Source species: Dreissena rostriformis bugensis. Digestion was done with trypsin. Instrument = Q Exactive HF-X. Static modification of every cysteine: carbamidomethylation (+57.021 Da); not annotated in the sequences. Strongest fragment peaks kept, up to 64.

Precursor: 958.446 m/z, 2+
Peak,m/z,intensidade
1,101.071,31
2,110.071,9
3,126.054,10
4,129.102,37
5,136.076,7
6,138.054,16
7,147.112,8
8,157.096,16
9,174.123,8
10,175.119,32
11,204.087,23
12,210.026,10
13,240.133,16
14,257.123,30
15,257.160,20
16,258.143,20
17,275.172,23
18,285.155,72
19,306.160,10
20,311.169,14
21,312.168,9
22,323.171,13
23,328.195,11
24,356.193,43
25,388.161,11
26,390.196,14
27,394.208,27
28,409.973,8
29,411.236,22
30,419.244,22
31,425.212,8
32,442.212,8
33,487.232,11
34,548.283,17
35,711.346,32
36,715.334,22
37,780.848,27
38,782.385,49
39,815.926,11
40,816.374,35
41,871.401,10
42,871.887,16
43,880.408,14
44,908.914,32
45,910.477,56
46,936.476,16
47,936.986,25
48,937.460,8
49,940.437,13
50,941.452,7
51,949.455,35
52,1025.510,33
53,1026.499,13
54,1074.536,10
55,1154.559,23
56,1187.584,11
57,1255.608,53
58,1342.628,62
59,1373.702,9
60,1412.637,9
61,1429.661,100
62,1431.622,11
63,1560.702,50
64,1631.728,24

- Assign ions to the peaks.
  175.119 is y1 +R, 306.160 is y2 +M, 419.244 is y3 +I, 548.283 is y4 +E, 711.346 is y5 +Y, 782.385 is y6 +A, 910.477 is y7 +K, 1025.510 is y8 +D, 1154.559 is y9 +E, 1255.608 is y10 +T, 1342.628 is y11 +S, 1429.661 is y12 +S, 715.334 is y12++, 1560.702 is y13 +M, 780.848 is y13++, 1631.728 is y14 +A, 816.374 is y14++, 880.408 is y15++ +Q, 908.914 is y16++ +G, 157.096 is b2 +VG, 285.155 is b3 +Q, 356.193 is b4 +A, 487.232 is b5 +M, 871.401 is b16++, 1412.637 is y12-NH3, 871.887 is y15-NH3++, 129.102 is a2, 257.160 is a3, 328.195 is a4, 257.123 is internal-GQA, 101.071 is imm(Q), 136.076 is imm(Y)

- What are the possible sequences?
  * VGQAMSSTEDKAYEIMR - 99%